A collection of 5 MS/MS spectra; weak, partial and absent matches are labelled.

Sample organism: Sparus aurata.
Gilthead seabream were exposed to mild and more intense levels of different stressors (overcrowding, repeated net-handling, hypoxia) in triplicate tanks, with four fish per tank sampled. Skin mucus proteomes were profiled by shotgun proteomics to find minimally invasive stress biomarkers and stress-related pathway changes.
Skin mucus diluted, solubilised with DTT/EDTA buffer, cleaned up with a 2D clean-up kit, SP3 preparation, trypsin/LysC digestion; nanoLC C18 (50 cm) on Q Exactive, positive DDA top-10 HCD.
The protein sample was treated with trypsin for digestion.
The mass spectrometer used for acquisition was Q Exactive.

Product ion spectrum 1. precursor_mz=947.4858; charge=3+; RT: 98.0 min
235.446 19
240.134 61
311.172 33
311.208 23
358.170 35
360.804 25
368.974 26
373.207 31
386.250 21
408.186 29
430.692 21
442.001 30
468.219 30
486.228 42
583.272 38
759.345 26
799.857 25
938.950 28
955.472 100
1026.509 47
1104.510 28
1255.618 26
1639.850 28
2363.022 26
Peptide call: AANTQPAAVPAPAAAAAAAEVAPVN[+0.9840]GVDPEK
Assignment confidence: 0.55
Lower-ranked matches: none close
Interpreted peaks: 373.207: y3 +PEK; 759.345: y7; 955.472: y9 +PV; 1026.509: y10 +A; 358.170: b4; 486.228: b5 +Q; 583.272: b6 +P; 468.219: b5-H2O; 240.134: PAA internal; 311.172: APAA internal

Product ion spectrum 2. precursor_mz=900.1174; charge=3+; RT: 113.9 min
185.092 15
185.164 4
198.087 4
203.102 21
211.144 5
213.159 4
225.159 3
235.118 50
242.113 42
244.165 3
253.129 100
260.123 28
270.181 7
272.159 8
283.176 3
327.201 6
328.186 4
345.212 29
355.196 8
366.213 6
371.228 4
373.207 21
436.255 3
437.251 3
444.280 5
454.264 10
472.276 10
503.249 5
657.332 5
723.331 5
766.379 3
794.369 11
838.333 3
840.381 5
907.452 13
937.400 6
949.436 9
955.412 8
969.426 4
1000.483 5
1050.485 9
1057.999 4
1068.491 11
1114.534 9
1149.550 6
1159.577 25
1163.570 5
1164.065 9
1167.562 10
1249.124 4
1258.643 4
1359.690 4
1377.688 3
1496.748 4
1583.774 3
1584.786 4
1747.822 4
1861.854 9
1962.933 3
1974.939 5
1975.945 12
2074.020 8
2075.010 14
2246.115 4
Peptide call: TTGIVLDSGDGVSHTVPIYEGYALPH
Assignment confidence: 0.99
Lower-ranked matches: none close
Theoretical neutral mass: 2697.3286 Da
Order taken from the database: L6-V12, P17-I18, Y19-E20, G21-Y22, P25-H26
Interpreted peaks: 253.129: y2 +PH; 366.213: y3 +L; 437.251: y4 +A; 657.332: y6 +GY; 949.436: y8 +YE; 1159.577: y10 +PI; 1258.643: y11 +V; 1359.690: y12 +T; 1496.748: y13 +H; 1583.774: y14 +S; 1163.570: y22++; 203.102: b2 +TT; 260.123: b3 +G; 373.207: b4 +I; 472.276: b5 +V; 235.118: y2-H2O; 185.092: b2-H2O; 242.113: b3-H2O; 355.196: b4-H2O; 454.264: b5-H2O; 345.212: a4; 444.280: a5; 185.164: IV-CO internal; 211.144: PI internal; 213.159: IV internal; 270.181: GIV internal; 272.159: TGI internal; 328.186: VLD internal; 371.228: TGIV internal; 503.249: PIYE internal; 723.331: PIYEGY internal; 1164.065: y22++ iso1; 1584.786: y14 iso1

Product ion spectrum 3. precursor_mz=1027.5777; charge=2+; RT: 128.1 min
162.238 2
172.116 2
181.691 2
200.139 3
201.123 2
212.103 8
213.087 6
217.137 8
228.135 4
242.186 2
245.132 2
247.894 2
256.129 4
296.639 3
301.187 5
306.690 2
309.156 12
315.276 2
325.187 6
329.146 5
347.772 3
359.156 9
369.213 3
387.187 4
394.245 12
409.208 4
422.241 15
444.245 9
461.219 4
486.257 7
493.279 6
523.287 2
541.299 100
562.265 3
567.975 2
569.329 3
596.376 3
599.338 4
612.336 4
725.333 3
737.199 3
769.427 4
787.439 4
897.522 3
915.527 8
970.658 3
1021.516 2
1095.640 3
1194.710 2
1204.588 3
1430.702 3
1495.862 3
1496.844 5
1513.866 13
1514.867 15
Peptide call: VETGVLKPGTLVTFAPPNLT
Assignment confidence: 0.90
Lower-ranked matches: none close
Theoretical neutral mass: 2053.1459 Da
Order taken from the database: V1-G4, K7-L11, T13-F14, P17-T20
Interpreted peaks: 444.245: y4; 541.299: y5 +P; 612.336: y6 +A; 387.187: b4; 486.257: b5 +V; 599.338: b6 +L; 1095.640: b11; 1194.710: b12 +V; 1513.866: b15 +TFA; 523.287: y5-H2O; 1495.862: b15-H2O; 1496.844: b15-NH3; 201.123: a2; 200.139: NL-CO internal; 212.103: PN internal; 228.135: NL internal; 242.186: LK internal; 256.129: PGT internal; 309.156: PPN internal; 325.187: PNL internal; 369.213: PGTL internal; 422.241: PPNL internal; 569.329: PGTLVT internal; 1514.867: b15 iso1

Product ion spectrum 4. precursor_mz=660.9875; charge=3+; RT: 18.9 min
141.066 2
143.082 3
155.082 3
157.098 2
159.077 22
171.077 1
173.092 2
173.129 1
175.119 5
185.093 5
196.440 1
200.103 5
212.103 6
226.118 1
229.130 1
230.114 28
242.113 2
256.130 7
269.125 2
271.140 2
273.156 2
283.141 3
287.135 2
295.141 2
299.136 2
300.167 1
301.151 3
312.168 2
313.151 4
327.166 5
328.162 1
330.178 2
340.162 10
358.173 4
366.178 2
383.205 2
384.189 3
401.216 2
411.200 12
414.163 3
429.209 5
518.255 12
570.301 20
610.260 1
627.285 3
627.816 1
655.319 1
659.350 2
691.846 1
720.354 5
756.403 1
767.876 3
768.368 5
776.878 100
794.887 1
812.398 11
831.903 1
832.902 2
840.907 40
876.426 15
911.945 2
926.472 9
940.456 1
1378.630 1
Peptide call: TGAAGAP[+15.9949]GQDGRP[+15.9949]GPP[+15.9949]GSVGAR
Assignment confidence: 0.75
Lower-ranked matches: none close
Interpreted peaks: 175.119: y1 +R; 659.350: y7; 330.178: y7++; 756.403: y8 +P; 926.472: y10 +P[+15.9949]G; 570.301: y12++ +GR; 627.816: y13++ +D; 691.846: y14++ +Q; 720.354: y15++ +G; 776.878: y16++ +P[+15.9949]; 812.398: y17++ +A; 840.907: y18++ +G; 876.426: y19++ +A; 911.945: y20++ +A; 940.456: y21++ +G; 159.077: b2 +TG; 230.114: b3 +A; 301.151: b4 +A; 358.173: b5 +G; 429.209: b6 +A; 229.130: y2-NH3; 767.876: y16-H2O++; 768.368: y16-NH3++; 831.903: y18-H2O++; 141.066: b2-H2O; 212.103: b3-H2O; 283.141: b4-H2O; 340.162: b5-H2O; 411.200: b6-H2O; 273.156: a4; 401.216: a6; 655.319: precursor-NH3+++; 143.082: AA internal; 155.082: GP internal; 157.098: VG internal; 171.077: P[+15.9949]G internal; 185.093: AP[+15.9949] internal; 200.103: GAA internal; 242.113: GAP[+15.9949] internal; 271.140: AAGA internal; 299.136: P[+15.9949]GQ internal; 313.151: AGAP[+15.9949] internal; 414.163: P[+15.9949]GQD internal; 627.285: P[+15.9949]GQDGR internal

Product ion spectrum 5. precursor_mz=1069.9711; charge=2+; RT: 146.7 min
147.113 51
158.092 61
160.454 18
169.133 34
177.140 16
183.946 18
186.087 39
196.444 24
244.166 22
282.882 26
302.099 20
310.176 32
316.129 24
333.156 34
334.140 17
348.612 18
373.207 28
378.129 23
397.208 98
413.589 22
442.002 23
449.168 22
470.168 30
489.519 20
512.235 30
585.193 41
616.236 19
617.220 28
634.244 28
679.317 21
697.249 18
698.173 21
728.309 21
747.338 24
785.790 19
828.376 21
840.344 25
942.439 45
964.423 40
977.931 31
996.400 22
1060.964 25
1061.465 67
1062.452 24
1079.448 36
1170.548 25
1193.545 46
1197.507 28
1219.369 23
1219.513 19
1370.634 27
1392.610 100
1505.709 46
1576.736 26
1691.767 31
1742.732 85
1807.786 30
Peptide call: NAFDDAIAELDTLSEDSYK with a sodium ion in place of a proton (+21.982 Da); the site is not settled
Assignment confidence: 0.90
Lower-ranked matches: none close
Interpreted peaks: 147.113: y1 +K; 310.176: y2 +Y; 397.208: y3 +S; 512.235: y4 +D; 728.309: y6 +SE; 942.439: y8 +TL; 1079.448: y9 +D[+21.9819]; 1392.610: y12 +AEL; 1505.709: y13 +I; 1576.736: y14 +A; 1691.767: y15 +D; 186.087: b2 +NA; 333.156: b3 +F; 634.244: b6 +DDA; 747.338: b7 +I; 1197.507: b11; 1742.732: b16; 316.129: b3-NH3; 616.236: b6-H2O; 617.220: b6-NH3; 158.092: a2; 1060.964: precursor-H2O++; 1061.465: precursor-NH3++; 302.099: DDA internal; 334.140: AFD internal; 378.129: FDD internal; 449.168: AFDD internal